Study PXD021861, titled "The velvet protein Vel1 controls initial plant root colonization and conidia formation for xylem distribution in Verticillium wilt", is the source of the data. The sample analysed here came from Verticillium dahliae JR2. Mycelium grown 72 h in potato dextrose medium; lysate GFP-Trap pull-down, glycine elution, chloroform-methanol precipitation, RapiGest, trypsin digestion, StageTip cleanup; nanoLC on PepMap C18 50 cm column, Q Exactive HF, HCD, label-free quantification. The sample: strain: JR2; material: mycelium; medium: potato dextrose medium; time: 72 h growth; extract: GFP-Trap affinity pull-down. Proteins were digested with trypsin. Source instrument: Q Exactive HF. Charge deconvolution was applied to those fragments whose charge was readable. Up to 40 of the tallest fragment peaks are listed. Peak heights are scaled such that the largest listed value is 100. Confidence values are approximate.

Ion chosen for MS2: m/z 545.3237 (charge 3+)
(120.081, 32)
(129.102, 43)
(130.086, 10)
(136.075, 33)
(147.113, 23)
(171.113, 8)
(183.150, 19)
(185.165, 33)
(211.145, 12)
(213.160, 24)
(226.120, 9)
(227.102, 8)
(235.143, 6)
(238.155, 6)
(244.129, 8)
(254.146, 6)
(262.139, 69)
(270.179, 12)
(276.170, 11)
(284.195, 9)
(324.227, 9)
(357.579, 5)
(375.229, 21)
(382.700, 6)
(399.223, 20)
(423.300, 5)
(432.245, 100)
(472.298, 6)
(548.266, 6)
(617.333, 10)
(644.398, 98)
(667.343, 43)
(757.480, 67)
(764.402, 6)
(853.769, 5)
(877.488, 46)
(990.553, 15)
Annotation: y1 +K = 147.113 | y2 +D = 262.139 | y3 +L = 375.229 | y4 +G = 432.245 | y6 +VL = 644.398 | y7 +L = 757.480 | b2 +FK = 276.170 | b5 +VYE = 667.343 | b6 +P = 764.402 | b6 2+ = 382.700 | b7 +L = 877.488 | b8 +L = 990.553 | y1-H2O = 129.102 | y1-NH3 = 130.086 | y2-H2O = 244.129 | internal LG = 171.113 | internal PL-CO = 183.150 | internal LV-CO = 185.165 | internal PL = 211.145 | internal LV = 213.160 | internal EP = 227.102 | internal VLG = 270.179 | internal LGL = 284.195 | internal PLL = 324.227 | internal LGLD = 399.223 | F immonium = 120.081 | Y immonium = 136.075
Hits:
  FKVYEPLLVLGLDK 0.99
Formula: C80H128N16O20
Share of listed intensity explained: 92%
Bonds covered: 9 of 13
From protein: 40S ribosomal protein S16 (BJF96_g1881, A0A2J8CCU4)